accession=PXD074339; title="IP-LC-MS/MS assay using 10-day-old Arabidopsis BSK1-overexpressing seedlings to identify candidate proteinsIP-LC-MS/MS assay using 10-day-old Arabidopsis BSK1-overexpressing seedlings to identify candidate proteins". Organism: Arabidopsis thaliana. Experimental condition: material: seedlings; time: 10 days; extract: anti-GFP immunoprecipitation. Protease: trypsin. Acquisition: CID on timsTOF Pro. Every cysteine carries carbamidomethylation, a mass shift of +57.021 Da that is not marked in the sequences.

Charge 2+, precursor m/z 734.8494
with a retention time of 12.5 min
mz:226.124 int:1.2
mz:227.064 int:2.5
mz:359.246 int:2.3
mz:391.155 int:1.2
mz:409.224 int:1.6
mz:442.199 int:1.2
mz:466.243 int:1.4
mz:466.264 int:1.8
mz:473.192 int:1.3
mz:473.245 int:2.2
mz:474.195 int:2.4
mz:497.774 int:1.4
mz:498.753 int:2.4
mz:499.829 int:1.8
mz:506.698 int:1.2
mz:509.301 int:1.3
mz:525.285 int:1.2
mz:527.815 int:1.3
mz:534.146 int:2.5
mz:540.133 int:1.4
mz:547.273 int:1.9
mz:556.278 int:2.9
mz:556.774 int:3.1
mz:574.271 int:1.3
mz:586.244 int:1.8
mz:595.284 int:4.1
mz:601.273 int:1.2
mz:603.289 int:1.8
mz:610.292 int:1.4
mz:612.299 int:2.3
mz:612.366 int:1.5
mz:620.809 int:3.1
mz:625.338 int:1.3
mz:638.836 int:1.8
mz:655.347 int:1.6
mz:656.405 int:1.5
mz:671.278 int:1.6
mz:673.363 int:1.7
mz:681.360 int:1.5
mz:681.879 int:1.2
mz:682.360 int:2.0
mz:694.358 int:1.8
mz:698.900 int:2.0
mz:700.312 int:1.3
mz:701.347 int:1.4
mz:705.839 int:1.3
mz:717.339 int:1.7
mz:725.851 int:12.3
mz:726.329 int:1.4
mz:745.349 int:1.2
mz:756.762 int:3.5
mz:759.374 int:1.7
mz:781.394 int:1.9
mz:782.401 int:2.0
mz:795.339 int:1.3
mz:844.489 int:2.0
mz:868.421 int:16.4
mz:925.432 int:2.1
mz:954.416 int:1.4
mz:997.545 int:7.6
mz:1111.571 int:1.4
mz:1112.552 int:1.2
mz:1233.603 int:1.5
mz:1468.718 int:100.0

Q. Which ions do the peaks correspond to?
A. y3+ +YQR (466.24) | y4+ +E (595.28) | y5+ +V (694.36) | y6+ +S (781.39) | y7+ +S (868.42) | y8++ +K (498.75) | y9++ +D (556.28) | y10++ +E (620.81) | b4+ (473.19) | b5+ +K (601.27) | y9-H2O++ (547.27) | b6-NH3+ (671.28) | precursor-H2O++ (725.85) | precursor-NH3++ (726.33) | y9++ M+1 (556.77)

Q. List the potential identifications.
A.
  EVEDKSSVEYQR (almost certain)

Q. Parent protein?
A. At1g80930/F23A5_23 (At1g80930, Q9SAG7), residues 345 to 356 (not unique: other genes encoding it, 2).

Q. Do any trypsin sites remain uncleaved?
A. Yes: after K5 (1 in all).

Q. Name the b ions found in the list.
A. b4 and b5.